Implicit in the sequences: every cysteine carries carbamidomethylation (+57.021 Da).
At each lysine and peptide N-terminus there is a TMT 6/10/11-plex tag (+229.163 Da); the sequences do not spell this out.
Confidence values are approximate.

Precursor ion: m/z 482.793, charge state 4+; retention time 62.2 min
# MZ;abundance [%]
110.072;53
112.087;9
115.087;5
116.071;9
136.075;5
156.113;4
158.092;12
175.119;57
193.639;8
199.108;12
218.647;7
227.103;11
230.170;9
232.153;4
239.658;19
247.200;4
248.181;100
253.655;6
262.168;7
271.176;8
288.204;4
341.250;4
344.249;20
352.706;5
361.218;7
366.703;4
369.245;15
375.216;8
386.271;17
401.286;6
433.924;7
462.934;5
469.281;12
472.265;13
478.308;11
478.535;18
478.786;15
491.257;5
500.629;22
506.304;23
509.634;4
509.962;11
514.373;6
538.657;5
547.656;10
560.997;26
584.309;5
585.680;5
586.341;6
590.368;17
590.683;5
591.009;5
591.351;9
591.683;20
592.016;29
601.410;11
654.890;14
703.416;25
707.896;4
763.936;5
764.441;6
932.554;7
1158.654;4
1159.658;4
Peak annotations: nothing assigned
Rank 1: unknown
Observed mass: 1927.143 Da

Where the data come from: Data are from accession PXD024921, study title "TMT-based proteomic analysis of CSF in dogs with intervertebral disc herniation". Derived from Canis lupus familiaris. Sample details: material: cerebrospinal fluid; multiplexed groups: intervertebral disc herniation and healthy control, with pooled internal standard. Protease: trypsin. Analysis was carried out on Q Exactive Plus.